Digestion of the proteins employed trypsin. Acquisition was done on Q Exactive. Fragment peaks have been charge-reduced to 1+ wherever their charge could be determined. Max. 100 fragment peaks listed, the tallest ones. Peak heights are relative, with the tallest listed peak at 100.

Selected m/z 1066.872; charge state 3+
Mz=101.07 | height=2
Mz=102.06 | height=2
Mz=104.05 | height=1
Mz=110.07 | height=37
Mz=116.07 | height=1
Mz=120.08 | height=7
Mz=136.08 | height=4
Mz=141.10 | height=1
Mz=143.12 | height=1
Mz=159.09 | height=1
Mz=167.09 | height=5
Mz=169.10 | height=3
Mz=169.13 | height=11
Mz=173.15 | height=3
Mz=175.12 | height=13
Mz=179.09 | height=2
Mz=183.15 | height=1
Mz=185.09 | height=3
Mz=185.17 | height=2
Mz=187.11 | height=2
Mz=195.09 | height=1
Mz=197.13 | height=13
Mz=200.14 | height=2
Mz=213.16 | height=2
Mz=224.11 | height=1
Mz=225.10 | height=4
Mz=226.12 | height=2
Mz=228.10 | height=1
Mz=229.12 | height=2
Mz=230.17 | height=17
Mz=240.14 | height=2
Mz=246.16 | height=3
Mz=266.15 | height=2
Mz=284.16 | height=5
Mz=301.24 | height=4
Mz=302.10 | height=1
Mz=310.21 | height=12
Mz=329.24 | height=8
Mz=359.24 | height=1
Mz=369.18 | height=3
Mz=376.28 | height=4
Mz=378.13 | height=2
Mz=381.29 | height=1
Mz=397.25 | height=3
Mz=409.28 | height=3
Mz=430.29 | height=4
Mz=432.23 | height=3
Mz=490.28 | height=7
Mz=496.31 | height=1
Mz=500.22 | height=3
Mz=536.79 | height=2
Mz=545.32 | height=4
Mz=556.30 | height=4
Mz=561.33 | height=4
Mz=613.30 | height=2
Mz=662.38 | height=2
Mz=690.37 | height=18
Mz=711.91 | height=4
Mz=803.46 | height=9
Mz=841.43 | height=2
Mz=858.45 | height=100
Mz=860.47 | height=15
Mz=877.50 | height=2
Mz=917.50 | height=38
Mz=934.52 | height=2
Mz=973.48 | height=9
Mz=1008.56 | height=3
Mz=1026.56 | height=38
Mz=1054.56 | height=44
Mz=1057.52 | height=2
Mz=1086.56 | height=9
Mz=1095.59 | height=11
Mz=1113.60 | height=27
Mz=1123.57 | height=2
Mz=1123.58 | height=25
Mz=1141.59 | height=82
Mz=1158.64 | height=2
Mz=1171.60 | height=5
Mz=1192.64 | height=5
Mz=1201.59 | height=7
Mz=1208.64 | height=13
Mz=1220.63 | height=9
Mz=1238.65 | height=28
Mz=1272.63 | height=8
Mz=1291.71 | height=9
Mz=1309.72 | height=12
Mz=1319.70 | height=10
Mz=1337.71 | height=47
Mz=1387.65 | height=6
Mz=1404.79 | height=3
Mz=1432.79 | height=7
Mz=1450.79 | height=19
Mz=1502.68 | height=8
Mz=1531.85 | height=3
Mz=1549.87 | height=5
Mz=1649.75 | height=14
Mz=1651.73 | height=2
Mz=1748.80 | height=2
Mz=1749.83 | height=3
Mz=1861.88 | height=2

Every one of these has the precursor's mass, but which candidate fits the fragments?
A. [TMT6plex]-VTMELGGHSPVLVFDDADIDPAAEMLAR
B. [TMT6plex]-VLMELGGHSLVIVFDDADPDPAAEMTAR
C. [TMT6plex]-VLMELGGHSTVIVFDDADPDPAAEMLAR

Candidate A: [TMT6plex]-VTMELGGHSPVLVFDDADIDPAAEMLAR.

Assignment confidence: 0.99
Ions assigned: y1+ at 175.12 | y2+ at 246.16 | y3+ at 359.24 | y4+ at 490.28 | y8+ at 858.45 | y9+ at 973.48 | y10+ at 1086.56 | y11+ at 1201.59 | y12+ at 1272.63 | y13+ at 1387.65 | y14+ at 1502.68 | y15+ at 1649.75 | b1+ at 329.24 | b2+ at 430.29 | b3+ at 561.33 | b4+ at 690.37 | b5+ at 803.46 | b6+ at 860.47 | b7+ at 917.50 | b8+ at 1054.56 | b9+ at 1141.59 | b10+ at 1238.65 | b11+ at 1337.71 | b12+ at 1450.79 | b13+ at 1549.87 | y8-NH3+ at 841.43 | b9-H2O+ at 1123.57 | b10-H2O+ at 1220.63 | b11-H2O+ at 1319.70 | b12-H2O+ at 1432.79 | b13-H2O+ at 1531.85 | a1+ at 301.24 | a4+ at 662.38 | a8+ at 1026.56 | a9+ at 1113.60 | a11+ at 1309.72 | internal PA-CO at 141.10 | internal GH-CO at 167.09 | internal PA at 169.10 | internal PV-CO at 169.13 | internal SP at 185.09 | internal VL-CO at 185.17 | internal GH at 195.09 | internal PV at 197.13 | internal VL at 213.16 | internal HS at 225.10 | internal DI at 229.12 | internal PAA at 240.14 | internal SPV-H2O at 266.15 | internal SPV at 284.16 | internal DDA at 302.10 | internal PVL at 310.21 | internal PAAE at 369.18 | internal FDD at 378.13 | internal SPVL at 397.25 | internal PVLV at 409.28 | internal PAAEM at 500.22 | internal PAAEML at 613.30 | immonium E at 102.06 | immonium M at 104.05 | immonium H at 110.07 | immonium F at 120.08 | whole tag at 230.17